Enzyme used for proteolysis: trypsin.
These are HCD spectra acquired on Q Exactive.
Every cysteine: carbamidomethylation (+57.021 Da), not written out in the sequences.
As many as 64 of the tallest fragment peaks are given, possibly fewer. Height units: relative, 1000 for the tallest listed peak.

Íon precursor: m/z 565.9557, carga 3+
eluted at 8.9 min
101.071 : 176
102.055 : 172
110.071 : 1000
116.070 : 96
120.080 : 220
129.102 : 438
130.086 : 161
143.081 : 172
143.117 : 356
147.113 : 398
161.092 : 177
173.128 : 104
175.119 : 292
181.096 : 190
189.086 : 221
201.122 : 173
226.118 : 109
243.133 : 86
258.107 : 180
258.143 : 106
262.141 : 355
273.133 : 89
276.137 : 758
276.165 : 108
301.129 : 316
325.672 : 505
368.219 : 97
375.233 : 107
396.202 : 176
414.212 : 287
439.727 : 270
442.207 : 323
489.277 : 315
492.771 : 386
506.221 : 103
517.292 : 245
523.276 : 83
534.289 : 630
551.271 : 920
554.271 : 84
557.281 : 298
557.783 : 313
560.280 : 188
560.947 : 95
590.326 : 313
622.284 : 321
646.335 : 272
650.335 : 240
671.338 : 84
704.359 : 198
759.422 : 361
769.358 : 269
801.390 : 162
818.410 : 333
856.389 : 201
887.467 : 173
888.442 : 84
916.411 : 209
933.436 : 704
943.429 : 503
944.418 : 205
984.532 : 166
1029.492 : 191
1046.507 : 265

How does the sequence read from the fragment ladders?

Precursor at m/z 565.9557 and 3+, hence neutral mass 1694.845 Da.

y ladder (C-terminus first), start = water + proton (19.018):
y1 175.119: +156.101 = R
y2 276.165: +101.046 = T
y3 375.233: +99.068 = V
y4 489.277: +114.044 = N
y5 590.326: +101.049 = T
y6 704.359: +114.033 = N
y7 818.410: +114.051 = N
y8 933.436: +115.026 = D
y9 1046.507: +113.071 = L/I
Subtract the last y ion from the whole peptide (MH+): 649.35 = a gap (residues unknown)

We read the b series from the N-terminus, starting from a proton (1.007):
b2 301.129: +300.122 = a gap (could be H + Y, or N + W, in either order)
b3 414.212: +113.083 = L/I
b4 551.271: +137.059 = H
b5 650.335: +99.064 = V

Result: [300.122]LHVLDNNTNVTR, incomplete where a mass is shown. Any L could be I.

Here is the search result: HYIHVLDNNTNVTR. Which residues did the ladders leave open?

HY accounts for the 300.122 gap (calc. 300.122).
The peptide's calculated mass is 1694.849 Da.

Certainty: secure
Ions assigned:
110.07: immonium H
173.13: int VT-CO
175.12: y1
201.12: int VT
273.13: a2
276.14: b4²⁺
276.17: y2
301.13: b2
325.67: b5²⁺
375.23: y3
396.20: b3-H2O
414.21: b3
439.73: b7²⁺
489.28: y4
523.28: a4
551.27: b4
560.28: p-NH3³⁺
590.33: y5
650.34: b5
704.36: y6
801.39: y7-NH3
818.41: y7
916.41: y8-NH3
933.44: y8
1029.49: y9-NH3
1046.51: y9